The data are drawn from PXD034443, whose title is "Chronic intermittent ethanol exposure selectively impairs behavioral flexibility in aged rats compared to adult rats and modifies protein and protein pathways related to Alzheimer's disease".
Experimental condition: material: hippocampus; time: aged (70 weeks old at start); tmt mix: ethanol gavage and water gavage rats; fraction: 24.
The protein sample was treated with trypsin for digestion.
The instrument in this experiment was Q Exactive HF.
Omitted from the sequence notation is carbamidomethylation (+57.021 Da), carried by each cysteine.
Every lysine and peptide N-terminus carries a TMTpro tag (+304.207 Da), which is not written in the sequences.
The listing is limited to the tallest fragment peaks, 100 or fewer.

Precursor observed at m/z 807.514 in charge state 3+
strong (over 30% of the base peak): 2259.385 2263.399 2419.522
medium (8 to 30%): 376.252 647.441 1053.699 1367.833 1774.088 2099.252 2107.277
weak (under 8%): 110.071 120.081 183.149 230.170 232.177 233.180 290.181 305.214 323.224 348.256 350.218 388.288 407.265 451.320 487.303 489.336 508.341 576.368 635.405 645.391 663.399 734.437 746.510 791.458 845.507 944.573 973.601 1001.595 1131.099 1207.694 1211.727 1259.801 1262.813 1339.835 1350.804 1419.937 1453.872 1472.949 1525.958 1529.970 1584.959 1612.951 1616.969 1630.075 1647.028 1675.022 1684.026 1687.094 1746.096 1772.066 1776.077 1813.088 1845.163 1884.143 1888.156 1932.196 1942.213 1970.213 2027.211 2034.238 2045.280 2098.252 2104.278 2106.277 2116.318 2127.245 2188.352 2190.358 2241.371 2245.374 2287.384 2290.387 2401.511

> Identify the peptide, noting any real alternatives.
ALSSAGPIPIRPPIVPVK
ID confidence: confident

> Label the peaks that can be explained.
305.214 whole tag | 348.256 a1 | 376.252 b1 | 407.265 internal-PPIV | 451.320 y1 | 489.336 b2 | 576.368 b3 | 635.405 a4 | 645.391 b4-H2O | 647.441 y3 | 663.399 b4 | 734.437 b5 | 746.510 y4 | 791.458 b6 | 973.601 a8 | 1001.595 b8 | 1053.699 y7 | 1211.727 b10 | 1339.835 a11 | 1350.804 b11-NH3 | 1367.833 b11 | 1419.937 y10 | 1630.075 y12 | 1647.028 a14 | 1675.022 b14 | 1687.094 y13 | 1746.096 a15 | 1774.088 b15 | 1845.163 y15 | 1932.196 y16 | 1942.213 a17 | 1970.213 b17 | 2045.280 y17